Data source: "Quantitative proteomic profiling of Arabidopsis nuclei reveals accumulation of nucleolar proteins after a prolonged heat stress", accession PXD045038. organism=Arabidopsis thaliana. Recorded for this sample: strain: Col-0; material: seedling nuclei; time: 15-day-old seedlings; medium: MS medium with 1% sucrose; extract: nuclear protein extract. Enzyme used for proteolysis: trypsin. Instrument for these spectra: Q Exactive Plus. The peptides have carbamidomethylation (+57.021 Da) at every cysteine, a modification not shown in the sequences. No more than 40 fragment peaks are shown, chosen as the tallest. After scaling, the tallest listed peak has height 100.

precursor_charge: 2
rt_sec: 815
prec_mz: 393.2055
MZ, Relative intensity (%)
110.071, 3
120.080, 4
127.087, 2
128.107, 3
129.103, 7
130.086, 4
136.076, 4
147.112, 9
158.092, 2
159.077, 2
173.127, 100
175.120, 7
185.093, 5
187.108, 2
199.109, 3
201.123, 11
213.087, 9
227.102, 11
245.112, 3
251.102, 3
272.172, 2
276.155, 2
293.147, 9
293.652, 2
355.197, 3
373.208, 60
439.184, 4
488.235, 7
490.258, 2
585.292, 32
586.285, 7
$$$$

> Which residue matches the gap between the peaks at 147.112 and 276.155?
The gap comes to 129.043. The residue that fits is glutamate (E), residue mass 129.043.

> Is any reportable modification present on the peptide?
None.

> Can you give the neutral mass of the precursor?
Subtract 1.00728 from the m/z and multiply the result by 2: 784.396 Da.

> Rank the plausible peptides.
SLPDPEK
Probability: 99%

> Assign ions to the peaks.
173.127 -> a2; 373.208 -> y3; 585.292 -> y5; 201.123 -> b2; 227.102 -> PE internal; 147.112 -> y1; 213.087 -> PD internal; 293.147 -> y5 2+; 129.103 -> y1-H2O; 488.235 -> y4; 185.093 -> PD-CO internal; 130.086 -> y1-NH3; 439.184 -> PDPE internal; 199.109 -> PE-CO internal; 355.197 -> y3-H2O; 276.155 -> y2

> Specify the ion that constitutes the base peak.
The ion at m/z 173.127 is a2, corresponding to the first 2 residues (SL), charge 1+, minus CO.

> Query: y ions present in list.
y1, y2, y3, y4 and y5.

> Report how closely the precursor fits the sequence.
The calculated value is m/z 393.2056, and the resulting error is -0.3 ppm.

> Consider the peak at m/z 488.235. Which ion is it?
What appears at m/z 488.235 is y4, namely the last 4 residues (DPEK), charge 1+.